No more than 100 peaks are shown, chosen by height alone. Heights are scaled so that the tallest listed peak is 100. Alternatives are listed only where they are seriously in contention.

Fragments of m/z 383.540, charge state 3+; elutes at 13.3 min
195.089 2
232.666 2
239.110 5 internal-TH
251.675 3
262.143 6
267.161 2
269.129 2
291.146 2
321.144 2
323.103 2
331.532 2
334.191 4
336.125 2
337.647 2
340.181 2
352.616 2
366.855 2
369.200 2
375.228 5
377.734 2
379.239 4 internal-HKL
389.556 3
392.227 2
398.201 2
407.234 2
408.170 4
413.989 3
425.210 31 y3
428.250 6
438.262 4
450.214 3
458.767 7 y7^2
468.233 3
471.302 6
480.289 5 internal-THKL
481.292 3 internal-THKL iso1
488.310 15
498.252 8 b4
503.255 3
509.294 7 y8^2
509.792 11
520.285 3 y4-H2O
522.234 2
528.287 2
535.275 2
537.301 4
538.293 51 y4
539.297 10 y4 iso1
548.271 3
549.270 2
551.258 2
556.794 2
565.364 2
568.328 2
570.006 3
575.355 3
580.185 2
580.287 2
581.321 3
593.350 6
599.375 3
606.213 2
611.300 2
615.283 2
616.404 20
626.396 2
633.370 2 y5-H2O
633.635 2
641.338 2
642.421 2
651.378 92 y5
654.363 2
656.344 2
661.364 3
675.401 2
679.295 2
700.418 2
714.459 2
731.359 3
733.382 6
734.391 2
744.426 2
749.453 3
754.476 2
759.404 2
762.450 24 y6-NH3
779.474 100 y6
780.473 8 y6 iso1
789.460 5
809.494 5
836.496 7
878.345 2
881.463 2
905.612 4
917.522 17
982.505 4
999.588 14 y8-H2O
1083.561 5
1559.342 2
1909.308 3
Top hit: MTHKLLSRY
Probability: 99%
Chemical formula: C51H85N15O13S
Monoisotopic mass: 1147.6172 Da
Matched intensity: 57%
Backbone bonds with an ion: 6 of 8
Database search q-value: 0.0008
From protein: Cytoplasmic FMR1-interacting protein 1 (CYFIP1, Q7L576)
Protein's organism: Homo sapiens
Neutral mass: 1147.598 Da
Order taken from the database: S7-Y9

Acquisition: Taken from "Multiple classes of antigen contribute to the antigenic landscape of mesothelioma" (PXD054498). The sample analysed here came from Homo sapiens. Sample conditions: material: pleural effusion cells; clinical group: epithelioid malignant pleural mesothelioma; extract: HLA class I peptides (W6/32 immunoprecipitation). Digestion protocol: none (no protease). The experiment used Bruker Daltonics timsTOF series as its mass spectrometer.